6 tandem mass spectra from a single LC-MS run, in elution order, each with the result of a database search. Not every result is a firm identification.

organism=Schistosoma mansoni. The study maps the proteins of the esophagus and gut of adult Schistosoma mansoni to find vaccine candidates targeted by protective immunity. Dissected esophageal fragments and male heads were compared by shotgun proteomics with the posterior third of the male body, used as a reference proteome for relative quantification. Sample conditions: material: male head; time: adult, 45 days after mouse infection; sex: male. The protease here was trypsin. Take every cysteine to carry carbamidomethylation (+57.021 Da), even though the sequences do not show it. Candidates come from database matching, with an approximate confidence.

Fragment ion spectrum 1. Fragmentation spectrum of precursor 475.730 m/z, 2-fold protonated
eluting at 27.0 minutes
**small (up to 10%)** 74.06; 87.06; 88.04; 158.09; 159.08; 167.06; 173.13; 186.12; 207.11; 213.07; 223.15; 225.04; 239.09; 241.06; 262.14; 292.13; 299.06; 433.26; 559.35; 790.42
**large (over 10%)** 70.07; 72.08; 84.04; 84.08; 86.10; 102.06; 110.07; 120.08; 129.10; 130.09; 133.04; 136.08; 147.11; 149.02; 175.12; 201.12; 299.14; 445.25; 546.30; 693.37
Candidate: CPFTGNVR (secure)
Bond coverage: 5 of 7; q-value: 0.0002; Protein: Small ribosomal subunit protein uS17 (G4VDH7); Residues: 46-53; Residues whose order the peaks leave open: G5-V7
Peak annotations:
175.12: y1
445.25: y4
546.30: y5
693.37: y6
790.42: y7
158.09: y1-NH3
133.04: a1
70.07: immonium P
72.08: immonium V
74.06: immonium T
87.06: immonium N
120.08: immonium F

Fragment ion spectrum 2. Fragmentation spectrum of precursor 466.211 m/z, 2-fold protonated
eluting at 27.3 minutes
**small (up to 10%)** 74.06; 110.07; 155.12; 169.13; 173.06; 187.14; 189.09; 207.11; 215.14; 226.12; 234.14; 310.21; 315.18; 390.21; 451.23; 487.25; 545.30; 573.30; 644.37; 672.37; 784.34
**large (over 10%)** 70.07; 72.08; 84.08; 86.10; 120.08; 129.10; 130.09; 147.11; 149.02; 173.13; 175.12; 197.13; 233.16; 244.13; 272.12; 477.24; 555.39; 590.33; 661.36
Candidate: FSDNSFSK (probable)
Bond coverage: 3 of 7; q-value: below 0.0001; Protein: Ras-related protein Rab-13 (G4LXZ3); Residues: 34-41; Residues whose order the peaks leave open: S2-F6
Peak annotations:
147.11: y1
234.14: y2
784.34: y7
129.10: y1-H2O
130.09: y1-NH3
207.11: a2
84.08: immonium K-NH3
120.08: immonium F
Probably co-isolated: DGVALSAGSR (2+, m/z 466.74): b2 173.06, y1 175.12, b3 272.12, y4 390.21, y5 477.24, y6 590.33, y7 661.36

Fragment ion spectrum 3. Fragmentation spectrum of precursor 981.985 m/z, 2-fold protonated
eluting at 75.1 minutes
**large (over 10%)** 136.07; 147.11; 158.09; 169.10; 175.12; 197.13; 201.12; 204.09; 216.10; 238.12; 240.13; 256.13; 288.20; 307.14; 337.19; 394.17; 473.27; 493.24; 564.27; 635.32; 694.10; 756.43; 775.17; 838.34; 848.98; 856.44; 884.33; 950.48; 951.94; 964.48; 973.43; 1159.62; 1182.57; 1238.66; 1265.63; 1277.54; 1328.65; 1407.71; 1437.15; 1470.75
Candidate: LEM(ox)NREPTVLEAAVSCK (probable)
Bond coverage: 5 of 16; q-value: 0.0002; Protein: proteasome endopeptidase complex (G4V926); Residues: 93-109; Residues whose order the peaks leave open: L1-E11
Peak annotations:
147.11: y1
307.14: y2
394.17: y3
493.24: y4
635.32: y6
1328.65: b11
1182.57: b10-NH3

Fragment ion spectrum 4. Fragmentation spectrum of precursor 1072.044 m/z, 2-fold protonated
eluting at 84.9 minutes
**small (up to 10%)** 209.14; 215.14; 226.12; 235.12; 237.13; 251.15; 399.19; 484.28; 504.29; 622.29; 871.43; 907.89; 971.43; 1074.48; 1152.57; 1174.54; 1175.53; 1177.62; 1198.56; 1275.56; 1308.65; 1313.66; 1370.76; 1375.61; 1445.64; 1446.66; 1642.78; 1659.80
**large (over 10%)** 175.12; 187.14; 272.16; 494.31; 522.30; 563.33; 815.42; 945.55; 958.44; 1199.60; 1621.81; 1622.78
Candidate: TIGIHPTCSETFTTLHVTK (uncertain)
Peak annotations:
484.28: y4
215.14: b2
272.16: b3
522.30: b5
1659.80: b15
504.29: b5-H2O
187.14: a2
494.31: a5

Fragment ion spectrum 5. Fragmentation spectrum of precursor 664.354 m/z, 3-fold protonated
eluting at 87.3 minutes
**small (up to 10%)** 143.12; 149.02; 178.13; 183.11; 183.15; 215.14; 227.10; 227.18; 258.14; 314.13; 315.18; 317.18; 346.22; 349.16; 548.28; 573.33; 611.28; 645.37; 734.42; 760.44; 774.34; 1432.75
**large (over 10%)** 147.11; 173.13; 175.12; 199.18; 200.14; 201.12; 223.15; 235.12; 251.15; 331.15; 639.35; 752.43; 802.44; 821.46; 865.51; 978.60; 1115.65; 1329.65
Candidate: VAM(ox)QLPRPPPPSMPESLK (uncertain); alternatively VAMQLPRPPPPSM(ox)PESLK (outside chance)
Peak annotations (best match):
147.11: y1
573.33: y5
1432.75: y13
143.12: a2
Probably co-isolated: NPHIILTSLYR (2+, m/z 663.88): y1 175.12, y5 639.35, y6 752.43, y7 865.51, y8 978.60, y9 1115.65

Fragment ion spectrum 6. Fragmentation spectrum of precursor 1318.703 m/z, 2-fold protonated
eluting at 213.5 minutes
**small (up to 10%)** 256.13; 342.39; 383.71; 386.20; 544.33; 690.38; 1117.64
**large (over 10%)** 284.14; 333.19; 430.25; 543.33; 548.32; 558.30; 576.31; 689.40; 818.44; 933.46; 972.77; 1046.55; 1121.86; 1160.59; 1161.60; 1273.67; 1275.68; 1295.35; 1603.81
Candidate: (pyro)-QLLTHLEDINLSENLLTYIPWK (secure)
Bond coverage: 11 of 21; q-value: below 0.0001; Protein: Putative leucine-rich transmembrane proteins (A0A3Q0KPC2); Residues: 180-201; Residues whose order the peaks leave open: Q1-H5, S12-N14, L15-Y18, W21-K22
Peak annotations:
333.19: y2
430.25: y3
543.33: y4
576.31: b5
689.40: b6
818.44: b7
933.46: b8
1046.55: b9
1160.59: b10
1273.67: b11
1603.81: b14
558.30: b5-H2O
548.32: a5
284.14: int(PW)